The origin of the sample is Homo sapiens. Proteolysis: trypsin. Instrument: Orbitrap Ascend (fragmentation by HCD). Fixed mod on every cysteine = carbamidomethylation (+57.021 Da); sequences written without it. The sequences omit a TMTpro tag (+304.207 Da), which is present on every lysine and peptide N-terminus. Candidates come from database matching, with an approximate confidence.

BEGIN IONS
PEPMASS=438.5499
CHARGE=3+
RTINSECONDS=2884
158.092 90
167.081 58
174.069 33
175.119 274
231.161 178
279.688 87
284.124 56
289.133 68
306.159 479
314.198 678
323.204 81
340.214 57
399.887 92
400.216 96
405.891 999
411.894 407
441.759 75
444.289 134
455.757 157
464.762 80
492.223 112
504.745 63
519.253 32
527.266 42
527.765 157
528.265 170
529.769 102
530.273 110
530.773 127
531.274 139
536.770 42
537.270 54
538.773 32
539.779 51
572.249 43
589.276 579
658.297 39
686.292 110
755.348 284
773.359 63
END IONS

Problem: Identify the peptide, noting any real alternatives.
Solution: RPS[Phospho]PGEMR, 99%

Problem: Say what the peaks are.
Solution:
m/z 158.092: y1-NH3
m/z 175.119: y1
m/z 231.161: b1++
m/z 279.688: b2++
m/z 284.124: PGE internal
m/z 289.133: y2-NH3
m/z 306.159: y2
m/z 314.198: b3-H3PO4++
m/z 405.891: p-H3PO4+++
m/z 455.757: b6-H3PO4++
m/z 492.223: y4
m/z 504.745: b6++
m/z 572.249: y5-NH3
m/z 589.276: y5
m/z 658.297: y6-H3PO4
m/z 755.348: y7-H3PO4

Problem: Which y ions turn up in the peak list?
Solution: y1, y2, y4 and y5.

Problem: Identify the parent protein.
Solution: Phostensin (PPP1R18, Q6NYC8), residues 123 to 130.